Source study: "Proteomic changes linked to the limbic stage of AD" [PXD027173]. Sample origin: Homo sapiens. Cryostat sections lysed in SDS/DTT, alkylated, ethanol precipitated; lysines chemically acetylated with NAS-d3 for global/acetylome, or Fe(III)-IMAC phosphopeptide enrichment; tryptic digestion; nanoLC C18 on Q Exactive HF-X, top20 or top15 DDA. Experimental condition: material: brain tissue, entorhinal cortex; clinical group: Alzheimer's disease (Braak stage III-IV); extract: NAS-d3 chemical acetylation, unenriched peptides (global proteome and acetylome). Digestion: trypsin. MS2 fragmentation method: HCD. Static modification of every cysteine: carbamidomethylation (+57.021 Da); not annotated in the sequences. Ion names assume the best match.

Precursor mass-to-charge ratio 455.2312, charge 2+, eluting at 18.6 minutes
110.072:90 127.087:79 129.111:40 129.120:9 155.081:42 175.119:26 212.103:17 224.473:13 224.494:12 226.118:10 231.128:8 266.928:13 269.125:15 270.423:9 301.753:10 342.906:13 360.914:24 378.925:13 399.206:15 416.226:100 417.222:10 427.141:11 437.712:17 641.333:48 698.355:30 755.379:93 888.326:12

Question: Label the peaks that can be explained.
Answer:
* 127.087 = a2
* 155.081 = b2
* 175.119 = y1
* 212.103 = b3
* 226.118 = internal-PQ
* 269.125 = b4
* 416.226 = y4
* 641.333 = y6
* 698.355 = y7
* 755.379 = y8

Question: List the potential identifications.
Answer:
1. GPGGPQPGSR (confidence 99%)

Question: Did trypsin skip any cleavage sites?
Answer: None present.

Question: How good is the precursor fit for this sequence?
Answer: The mass error is +1.6 ppm, as the calculated m/z is 455.2305.

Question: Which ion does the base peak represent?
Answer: The ion at m/z 416.226 is y4, corresponding to the last 4 residues (PGSR), charge 1+.

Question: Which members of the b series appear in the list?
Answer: b2, b3 and b4.